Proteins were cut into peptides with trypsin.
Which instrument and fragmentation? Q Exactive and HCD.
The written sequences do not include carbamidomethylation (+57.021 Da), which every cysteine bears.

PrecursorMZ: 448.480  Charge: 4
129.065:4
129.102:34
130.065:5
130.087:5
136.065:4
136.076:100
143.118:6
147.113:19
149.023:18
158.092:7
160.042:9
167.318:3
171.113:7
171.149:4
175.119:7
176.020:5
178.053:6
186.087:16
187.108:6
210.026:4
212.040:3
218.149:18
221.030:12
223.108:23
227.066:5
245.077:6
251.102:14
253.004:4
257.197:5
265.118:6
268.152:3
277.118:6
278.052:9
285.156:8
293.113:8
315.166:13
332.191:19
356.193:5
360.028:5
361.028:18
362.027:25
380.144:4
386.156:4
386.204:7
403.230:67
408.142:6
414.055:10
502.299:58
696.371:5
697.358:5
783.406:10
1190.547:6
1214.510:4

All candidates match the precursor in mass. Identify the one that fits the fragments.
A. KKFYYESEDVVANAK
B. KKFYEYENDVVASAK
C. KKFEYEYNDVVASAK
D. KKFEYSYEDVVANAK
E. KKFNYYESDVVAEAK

Candidate D, KKFEYSYEDVVANAK. b and y ions matched to peaks: 8 for A, 5 for B, 5 for C, 10 for D and 4 for E.

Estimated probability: 99%
Peaks accounted for:
* 129.102 = b2^2+
* 130.087 = y1-NH3
* 136.076 = Y immonium
* 143.118 = int VA-CO
* 147.113 = y1
* 158.092 = int AN-CO
* 171.113 = int VA
* 186.087 = int AN
* 218.149 = y2
* 223.108 = int YS-CO
* 227.066 = int ED-H2O
* 245.077 = int ED
* 251.102 = int YS
* 257.197 = b2
* 265.118 = int EY-CO
* 277.118 = int FE
* 285.156 = int VAN
* 293.113 = int EY
* 315.166 = y3-NH3
* 332.191 = y3
* 356.193 = int VANA
* 380.144 = int EYS
* 386.204 = y4-NH3
* 403.230 = y4
* 408.142 = int YED
* 502.299 = y5
* 696.371 = b5
* 783.406 = b6
* 1190.547 = b9